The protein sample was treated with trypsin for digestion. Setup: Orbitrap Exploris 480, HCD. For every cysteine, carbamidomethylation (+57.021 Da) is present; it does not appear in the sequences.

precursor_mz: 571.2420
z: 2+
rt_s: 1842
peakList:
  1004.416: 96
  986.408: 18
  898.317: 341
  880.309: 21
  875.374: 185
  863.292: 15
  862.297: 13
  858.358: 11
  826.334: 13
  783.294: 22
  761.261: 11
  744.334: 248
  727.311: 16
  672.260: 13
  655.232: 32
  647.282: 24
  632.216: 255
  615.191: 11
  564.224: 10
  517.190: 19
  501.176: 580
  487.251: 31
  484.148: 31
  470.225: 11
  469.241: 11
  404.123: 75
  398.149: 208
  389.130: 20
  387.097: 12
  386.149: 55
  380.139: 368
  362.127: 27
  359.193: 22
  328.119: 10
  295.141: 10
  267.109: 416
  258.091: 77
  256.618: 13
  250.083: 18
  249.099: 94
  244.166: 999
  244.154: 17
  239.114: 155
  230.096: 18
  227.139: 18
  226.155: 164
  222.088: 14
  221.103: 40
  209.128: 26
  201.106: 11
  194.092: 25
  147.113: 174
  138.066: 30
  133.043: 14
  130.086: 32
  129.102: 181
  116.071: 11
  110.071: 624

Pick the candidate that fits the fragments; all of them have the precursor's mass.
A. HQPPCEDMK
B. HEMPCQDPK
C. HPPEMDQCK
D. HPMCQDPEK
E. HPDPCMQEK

B. Ion matches (b and y): 2 for A, 14 for B, 2 for C, 2 for D and 2 for E.

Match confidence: almost certain, 99%
Ions assigned: 147.113 = y1, 244.166 = y2, 359.193 = y3, 487.251 = y4, 647.282 = y5, 744.334 = y6, 875.374 = y7, 1004.416 = y8, 267.109 = b2, 398.149 = b3, 655.232 = b5, 328.119 = b5^2, 783.294 = b6, 898.317 = b7, 129.102 = y1-18, 130.086 = y1-17, 226.155 = y2-18, 227.139 = y2-17, 469.241 = y4-18, 470.225 = y4-17, 727.311 = y6-17, 986.408 = y8-18, 249.099 = b2-18, 380.139 = b3-18, 880.309 = b7-18, 239.114 = a2, 230.096 = int PC-28, 258.091 = int PC, 386.149 = int PCQ, 389.130 = int MPC, 404.123 = int CQD, 501.176 = int PCQD, 517.190 = int MPCQ, 110.071 = imm H, 133.043 = imm C(cam)